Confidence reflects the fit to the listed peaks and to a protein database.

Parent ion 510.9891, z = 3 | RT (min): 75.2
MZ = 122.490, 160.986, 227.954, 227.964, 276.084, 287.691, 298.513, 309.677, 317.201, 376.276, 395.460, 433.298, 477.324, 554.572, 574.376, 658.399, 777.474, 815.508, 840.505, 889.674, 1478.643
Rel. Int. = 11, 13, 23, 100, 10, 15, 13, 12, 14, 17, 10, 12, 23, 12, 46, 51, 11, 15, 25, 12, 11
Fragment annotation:
m/z 658.399: b4
m/z 574.376: y3
m/z 840.505: b6-H2O
m/z 477.324: y2
m/z 376.276: y1
m/z 287.691: y3(2+)
m/z 317.201: b1
Top candidate: (tmt)-SLLDISVPTK(tmt) (secure)
Mods: a TMT 6/10/11-plex tag on the N-terminus and a TMT 6/10/11-plex tag on K10
Molecular formula: C64[13C]8H125N13[15N]2O20
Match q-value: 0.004
From protein: Translocon-associated protein subunit delta (Tapdelta, Q7KLX3)
Protein positions: 123-132
Organism: Drosophila melanogaster
Observed mass: 1529.945 Da
Order taken from the database: L2-D4, I5-V7

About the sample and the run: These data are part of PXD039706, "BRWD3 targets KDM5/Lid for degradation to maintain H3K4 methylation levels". The specimen is from Drosophila melanogaster. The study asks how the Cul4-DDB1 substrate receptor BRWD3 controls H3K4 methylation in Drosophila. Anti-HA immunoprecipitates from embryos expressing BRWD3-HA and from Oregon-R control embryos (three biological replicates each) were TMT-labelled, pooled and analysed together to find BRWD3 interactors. Sample conditions: material: embryos; time: 18-24 h after egg laying; extract: anti-HA immunoprecipitation; mixed conditions: BRWD3-HA IP and Oregon-R control IP, 3 replicates each. Proteolysis was carried out with trypsin. Recorded with HCD fragmentation (instrument: Orbitrap Fusion).